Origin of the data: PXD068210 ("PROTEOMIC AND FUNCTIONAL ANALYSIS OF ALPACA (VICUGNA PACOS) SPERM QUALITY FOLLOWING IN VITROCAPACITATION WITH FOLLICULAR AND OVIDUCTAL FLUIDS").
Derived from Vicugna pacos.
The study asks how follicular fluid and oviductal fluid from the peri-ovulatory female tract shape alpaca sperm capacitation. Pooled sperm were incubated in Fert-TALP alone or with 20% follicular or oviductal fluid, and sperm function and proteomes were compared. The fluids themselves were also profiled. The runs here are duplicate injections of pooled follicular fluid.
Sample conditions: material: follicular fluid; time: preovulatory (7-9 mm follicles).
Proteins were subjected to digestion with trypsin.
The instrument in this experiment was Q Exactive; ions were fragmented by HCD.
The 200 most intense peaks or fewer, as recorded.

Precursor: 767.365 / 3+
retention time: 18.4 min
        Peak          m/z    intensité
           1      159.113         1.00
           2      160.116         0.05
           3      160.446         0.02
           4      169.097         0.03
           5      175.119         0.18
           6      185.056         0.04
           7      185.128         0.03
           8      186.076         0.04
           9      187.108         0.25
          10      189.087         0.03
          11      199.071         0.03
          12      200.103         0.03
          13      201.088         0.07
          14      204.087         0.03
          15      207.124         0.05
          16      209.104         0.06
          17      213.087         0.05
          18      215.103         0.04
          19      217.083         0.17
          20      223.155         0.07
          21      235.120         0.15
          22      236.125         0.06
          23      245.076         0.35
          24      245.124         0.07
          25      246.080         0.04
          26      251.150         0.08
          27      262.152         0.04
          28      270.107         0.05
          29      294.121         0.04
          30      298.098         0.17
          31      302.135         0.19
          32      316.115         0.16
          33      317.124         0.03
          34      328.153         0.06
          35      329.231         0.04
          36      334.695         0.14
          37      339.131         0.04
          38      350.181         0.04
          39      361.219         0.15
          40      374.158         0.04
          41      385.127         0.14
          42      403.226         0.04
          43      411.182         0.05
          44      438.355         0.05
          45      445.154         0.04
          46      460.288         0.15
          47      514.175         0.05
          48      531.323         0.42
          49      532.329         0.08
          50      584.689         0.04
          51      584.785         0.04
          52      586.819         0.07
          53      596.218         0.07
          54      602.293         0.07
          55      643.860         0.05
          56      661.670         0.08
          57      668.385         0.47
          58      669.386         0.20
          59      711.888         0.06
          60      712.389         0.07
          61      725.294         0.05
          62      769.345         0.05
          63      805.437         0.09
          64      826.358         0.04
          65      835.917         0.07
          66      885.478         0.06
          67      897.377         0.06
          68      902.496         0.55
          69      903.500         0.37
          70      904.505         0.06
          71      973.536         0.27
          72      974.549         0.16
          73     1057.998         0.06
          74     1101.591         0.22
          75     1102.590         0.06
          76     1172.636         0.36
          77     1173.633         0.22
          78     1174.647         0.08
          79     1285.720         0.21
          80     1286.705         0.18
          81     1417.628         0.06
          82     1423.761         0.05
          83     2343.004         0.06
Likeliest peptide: SVDEAESC[+57.0215]HLAQAPHHAVVSR, 99%
Modified residues: carbamidomethylation on C8
Intensity explained: 81%
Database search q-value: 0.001
Residues whose order the peaks leave open: S1-V2, E4-C8
Assigned peaks: 159.113 = a2, 902.496 = y8, 668.385 = y6, 531.323 = y5, 903.500 = y8 13C, 1172.636 = y11, 245.076 = internal DE, 973.536 = y9, 187.108 = b2, 1101.591 = y10, 1173.633 = y11 13C, 1285.720 = y12, 669.386 = y6 13C, 302.135 = b3, 175.119 = y1, 298.098 = internal C[+57.0215]H, 217.083 = internal ES, 316.115 = internal DEA, 460.288 = y4, 361.219 = y3, 235.120 = internal PH, 385.127 = internal SC[+57.0215]H, 334.695 = y6 2+, 805.437 = y7, 251.150 = internal HL, 532.329 = y5 13C, 245.124 = y2-NH3, 712.389 = y13 2+ 13C, 586.819 = y11 2+, 201.088 = internal EA, 223.155 = internal HL-CO, 209.104 = internal HA, 904.505 = y8 13C2, 1102.590 = y10 13C, 236.125 = internal PH 13C, 711.888 = y13 2+, 514.175 = internal ESC[+57.0215]H, 207.124 = internal PH-CO, 411.182 = internal C[+57.0215]HL, 160.116 = a2 13C, 215.103 = internal VD, 445.154 = internal DEAE, 403.226 = y7 2+, 246.080 = internal DE 13C, 262.152 = y2, 185.128 = internal LA, 189.087 = internal ES-CO, 199.071 = internal ES-H2O, 200.103 = internal AQ, 169.097 = b2-H2O